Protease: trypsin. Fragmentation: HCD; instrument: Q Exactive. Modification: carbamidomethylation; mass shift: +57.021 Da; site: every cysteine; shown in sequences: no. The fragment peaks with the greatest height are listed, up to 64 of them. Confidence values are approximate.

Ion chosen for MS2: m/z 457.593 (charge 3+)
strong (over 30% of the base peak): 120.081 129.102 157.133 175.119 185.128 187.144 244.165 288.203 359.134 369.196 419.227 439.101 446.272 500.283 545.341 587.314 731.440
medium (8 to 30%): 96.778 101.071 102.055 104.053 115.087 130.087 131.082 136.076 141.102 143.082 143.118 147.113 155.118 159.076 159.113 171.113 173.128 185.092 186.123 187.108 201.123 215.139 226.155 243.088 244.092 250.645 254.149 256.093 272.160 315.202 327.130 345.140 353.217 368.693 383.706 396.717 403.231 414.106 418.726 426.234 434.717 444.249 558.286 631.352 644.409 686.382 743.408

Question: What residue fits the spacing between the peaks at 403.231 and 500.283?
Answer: Difference 97.052, in line with proline (P) (residue mass 97.053).

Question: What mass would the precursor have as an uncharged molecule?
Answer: Taking the proton mass 1.00728 off the m/z and then multiplying by 3 gives 1369.757 Da.

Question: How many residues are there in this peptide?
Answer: 13 residues long.

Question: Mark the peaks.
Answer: [(175.119, "y1"), (288.203, "y2"), (403.231, "y3"), (500.283, "y4"), (250.645, "y4^2"), (587.314, "y5"), (686.382, "y6"), (743.408, "y7"), (215.139, "b2"), (187.144, "a2"), (101.071, "immonium Q")]

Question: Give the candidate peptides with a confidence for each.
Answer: TILAQTGVSPDIR
ID confidence: very strong, 99%
Other contenders: none found

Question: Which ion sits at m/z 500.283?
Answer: m/z 500.283 is y4: the last 4 residues (PDIR), charge 1+.

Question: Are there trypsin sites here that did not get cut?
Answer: No missed cleavages.